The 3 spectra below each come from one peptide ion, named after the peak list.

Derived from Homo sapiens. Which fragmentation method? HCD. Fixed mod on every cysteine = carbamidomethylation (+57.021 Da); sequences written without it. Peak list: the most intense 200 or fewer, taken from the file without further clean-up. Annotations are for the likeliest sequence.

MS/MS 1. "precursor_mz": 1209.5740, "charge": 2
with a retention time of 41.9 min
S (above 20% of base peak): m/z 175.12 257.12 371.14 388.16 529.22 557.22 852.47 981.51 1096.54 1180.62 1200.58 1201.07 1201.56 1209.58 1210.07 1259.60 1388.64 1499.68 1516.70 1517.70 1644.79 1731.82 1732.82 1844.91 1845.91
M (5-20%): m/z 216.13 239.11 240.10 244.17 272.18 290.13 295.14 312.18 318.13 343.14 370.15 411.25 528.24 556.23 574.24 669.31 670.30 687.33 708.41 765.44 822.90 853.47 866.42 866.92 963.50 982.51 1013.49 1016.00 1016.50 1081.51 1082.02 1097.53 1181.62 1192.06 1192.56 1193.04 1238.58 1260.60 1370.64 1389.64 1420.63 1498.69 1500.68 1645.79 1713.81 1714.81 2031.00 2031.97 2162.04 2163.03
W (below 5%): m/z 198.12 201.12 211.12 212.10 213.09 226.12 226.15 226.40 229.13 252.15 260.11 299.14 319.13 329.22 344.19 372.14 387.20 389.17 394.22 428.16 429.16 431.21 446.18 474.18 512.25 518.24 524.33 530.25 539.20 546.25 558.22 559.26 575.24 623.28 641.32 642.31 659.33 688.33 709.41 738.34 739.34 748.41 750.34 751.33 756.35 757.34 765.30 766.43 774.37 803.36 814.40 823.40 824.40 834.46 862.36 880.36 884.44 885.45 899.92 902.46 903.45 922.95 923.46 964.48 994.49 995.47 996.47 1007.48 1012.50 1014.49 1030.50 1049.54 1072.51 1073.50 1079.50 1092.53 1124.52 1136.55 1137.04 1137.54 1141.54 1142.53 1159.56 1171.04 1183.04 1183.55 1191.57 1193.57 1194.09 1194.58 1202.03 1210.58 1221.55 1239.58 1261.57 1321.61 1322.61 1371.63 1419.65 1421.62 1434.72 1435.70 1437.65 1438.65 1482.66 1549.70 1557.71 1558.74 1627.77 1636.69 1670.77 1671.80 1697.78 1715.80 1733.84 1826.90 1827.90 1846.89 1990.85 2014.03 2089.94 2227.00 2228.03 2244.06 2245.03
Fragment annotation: 175.12: y1 +R; 312.18: y2 +H; 411.25: y3 +V; 524.33: y4 +I; 708.41: y6 +PS; 765.44: y7 +G; 852.47: y8 +S; 981.51: y9 +E; 1096.54: y10 +D; 1259.60: y11 +Y; 1388.64: y12 +E; 1516.70: y13 +Q; 1644.79: y14 +K; 822.90: y14++; 1731.82: y15 +S; 866.42: y15++; 1844.91: y16 +I; 922.95: y16++; 2031.00: y17 +W; 1016.00: y17++; 2162.04: y18 +M; 1081.51: y18++; 257.12: b2 +QQ; 388.16: b3 +M; 574.24: b4 +W; 687.33: b5 +I; 902.46: b7 +SK; 1030.50: b8 +Q; 1159.56: b9 +E; 1322.61: b10 +Y; 1437.65: b11 +D; 394.22: y3-NH3; 748.41: y7-NH3; 834.46: y8-H2O; 963.50: y9-H2O; 964.48: y9-NH3; 1370.64: y12-H2O; 1498.69: y13-H2O; 1499.68: y13-NH3; 750.34: y13-NH3++; 1627.77: y14-NH3; 814.40: y14-NH3++; 1713.81: y15-H2O; 1714.81: y15-NH3; 1826.90: y16-H2O; 1007.48: y17-NH3++; 1072.51: y18-H2O++; 1137.04: y19-NH3++; 239.11: b2-H2O; 240.10: b2-NH3; 370.15: b3-H2O; 371.14: b3-NH3; 556.23: b4-H2O; 557.22: b4-NH3; 669.31: b5-H2O; 670.30: b5-NH3; 756.35: b6-H2O; 757.34: b6-NH3; 884.44: b7-H2O; 1012.50: b8-H2O; 1013.49: b8-NH3; 1141.54: b9-H2O; 1142.53: b9-NH3; 1636.69: b13-NH3; 2089.94: b18-NH3; 2227.00: b19-NH3; 229.13: a2; 546.25: a4; 659.33: a5; 1200.58: precursor-H2O++; 1201.07: precursor-NH3++; 1209.58: precursor++; 198.12: int SK-H2O; 201.12: int IS; 216.13: int SK; 260.11: int QM; 290.13: int MW-CO; 318.13: int MW; 329.22: int ISK; 344.19: int SKQ; 387.20: int WIS; 431.21: int MWI; 446.18: int QMW; 518.24: int MWIS; 319.13: int MW iso1; 372.14: b3-NH3 iso1; 389.17: b3 iso1; 558.22: b4-NH3 iso1; 575.24: b4 iso1; 688.33: b5 iso1; 709.41: y6 iso1; 766.43: y7 iso1; 823.40: y14++ iso1; 853.47: y8 iso1; 866.92: y15++ iso1; 885.45: b7-H2O iso1; 903.45: b7 iso1; 923.46: y16++ iso1; 982.51: y9 iso1; 1014.49: b8-NH3 iso1; 1016.50: y17++ iso1; 1082.02: y18++ iso1; 1137.54: y19-NH3++ iso1; 1260.60: y11 iso1; 1389.64: y12 iso1; 1438.65: b11 iso1; 1500.68: y13-NH3 iso1; 1517.70: y13 iso1; 1645.79: y14 iso1; 1732.82: y15 iso1; 1733.84: y15 iso2; 1827.90: y16-H2O iso1; 1845.91: y16 iso1; 2163.03: y18 iso1
Call: QQMWISKQEYDESGPSIVHR (prob. 0.99)
Stretches of unproven order: P15-S16

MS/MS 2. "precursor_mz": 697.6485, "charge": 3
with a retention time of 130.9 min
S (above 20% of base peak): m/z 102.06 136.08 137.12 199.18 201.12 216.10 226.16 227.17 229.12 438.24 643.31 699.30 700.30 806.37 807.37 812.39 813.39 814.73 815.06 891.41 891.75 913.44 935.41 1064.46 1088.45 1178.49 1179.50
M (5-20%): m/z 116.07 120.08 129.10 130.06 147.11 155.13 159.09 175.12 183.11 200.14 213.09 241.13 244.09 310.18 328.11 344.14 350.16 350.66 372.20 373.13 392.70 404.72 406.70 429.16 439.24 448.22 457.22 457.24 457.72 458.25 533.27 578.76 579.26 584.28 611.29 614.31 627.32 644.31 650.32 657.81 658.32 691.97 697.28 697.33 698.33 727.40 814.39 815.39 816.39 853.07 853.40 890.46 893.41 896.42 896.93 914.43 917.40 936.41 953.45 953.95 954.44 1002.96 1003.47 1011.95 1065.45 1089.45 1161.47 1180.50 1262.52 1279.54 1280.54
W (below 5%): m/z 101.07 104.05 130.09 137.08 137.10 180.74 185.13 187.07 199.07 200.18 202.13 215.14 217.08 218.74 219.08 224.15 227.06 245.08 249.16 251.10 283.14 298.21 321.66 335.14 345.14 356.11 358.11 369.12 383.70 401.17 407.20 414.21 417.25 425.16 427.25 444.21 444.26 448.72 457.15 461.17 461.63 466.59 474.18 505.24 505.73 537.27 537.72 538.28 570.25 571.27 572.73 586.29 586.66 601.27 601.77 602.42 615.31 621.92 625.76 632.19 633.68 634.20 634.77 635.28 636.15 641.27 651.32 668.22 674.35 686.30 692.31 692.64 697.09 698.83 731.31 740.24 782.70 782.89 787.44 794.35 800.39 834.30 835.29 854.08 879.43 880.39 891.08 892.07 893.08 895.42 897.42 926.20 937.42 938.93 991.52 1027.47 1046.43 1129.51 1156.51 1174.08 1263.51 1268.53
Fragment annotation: 147.11: y1 +K; 310.18: y2 +Y; 457.24: y3 +F; 586.29: y4 +E; 643.31: y5 +G; 806.37: y6 +Y; 935.41: y7 +E; 1064.46: y8 +E; 1178.49: y9 +N; 1279.54: y10 +T; 917.40: y15++; 372.20: b3 +TRN; 584.28: b5 +PD; 699.30: b6 +D; 350.16: b6++; 812.39: b7 +I; 406.70: b7++; 913.44: b8 +T; 457.22: b8++; 1027.47: b9 +N; 1156.51: b10 +E; 578.76: b10++; 129.10: y1-H2O; 130.09: y1-NH3; 1161.47: y9-NH3; 1262.52: y10-NH3; 241.13: b2-NH3; 895.42: b8-H2O; 448.22: b8-H2O++; 505.24: b9-H2O++; 505.73: b9-NH3++; 570.25: b10-NH3++; 1268.53: b11-NH3; 634.77: b11-NH3++; 691.97: precursor-NH3+++; 187.07: int GE; 201.12: int DI-CO; 213.09: int PD; 215.14: int IT; 216.10: int TN; 229.12: int DI; 244.09: int NE; 328.11: int PDD; 344.14: int DDI; 345.14: int TNE; 373.13: int NEE; 444.21: int DITN; 474.18: int TNEE; 102.06: E immonium; 120.08: F immonium; 136.08: Y immonium; 137.08: Y immonium iso1; 202.13: int DI-CO iso1; 350.66: b6++ iso1; 407.20: b7++ iso1; 448.72: b8-H2O++ iso1; 457.72: b8++ iso1; 458.25: y3 iso1; 579.26: b10++ iso1; 635.28: b11-NH3++ iso1; 644.31: y5 iso1; 692.31: precursor-NH3+++ iso1; 692.64: precursor-NH3+++ iso2; 700.30: b6 iso1; 807.37: y6 iso1; 813.39: b7 iso1; 814.39: b7 iso2; 815.39: b7 iso3; 936.41: y7 iso1; 937.42: y7 iso2; 1065.45: y8 iso1; 1179.50: y9 iso1; 1180.50: y9 iso2; 1263.51: y10-NH3 iso1; 1280.54: y10 iso1
Call: TRNPDDITNEEYGEFYK (prob. 0.99)
Organism: Homo sapiens | Stretches of unproven order: T1-R2, P4-D5

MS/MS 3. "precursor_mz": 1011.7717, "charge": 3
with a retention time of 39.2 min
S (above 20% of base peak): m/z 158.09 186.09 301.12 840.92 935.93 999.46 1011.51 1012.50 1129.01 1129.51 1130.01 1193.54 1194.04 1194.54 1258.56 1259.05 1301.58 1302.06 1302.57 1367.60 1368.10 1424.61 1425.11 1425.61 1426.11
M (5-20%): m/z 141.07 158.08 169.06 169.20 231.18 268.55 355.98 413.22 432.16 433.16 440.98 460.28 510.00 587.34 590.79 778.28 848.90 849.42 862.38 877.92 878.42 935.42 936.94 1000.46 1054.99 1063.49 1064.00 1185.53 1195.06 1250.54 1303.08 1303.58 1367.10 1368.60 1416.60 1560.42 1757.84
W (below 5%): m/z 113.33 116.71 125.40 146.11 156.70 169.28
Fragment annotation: 877.92: y15++; 935.42: y16++ +D; 999.46: y17++ +Q; 1063.49: y18++ +Q; 1129.01: y19++ +M; 1193.54: y20++ +E; 1301.58: y22++ +SE; 1367.10: y23++ +M; 1424.61: y24++ +D; 186.09: b2 +NA; 301.12: b3 +D; 432.16: b4 +M; 1054.99: y18-NH3++; 169.06: b2-NH3; 158.09: a2; 878.42: y15++ iso1; 935.93: y16++ iso1; 1064.00: y18++ iso1; 1129.51: y19++ iso1; 1130.01: y19++ iso2; 1194.04: y20++ iso1; 1194.54: y20++ iso2; 1367.60: y23++ iso1; 1368.10: y23++ iso2; 1368.60: y23++ iso3; 1425.11: y24++ iso1; 1425.61: y24++ iso2; 1426.11: y24++ iso3
Call: NADMSEEMQQDSVECATQALEKYNIE (prob. 0.90)
Organism: Homo sapiens | Stretches of unproven order: N1-A2, S5-E6, S12-E26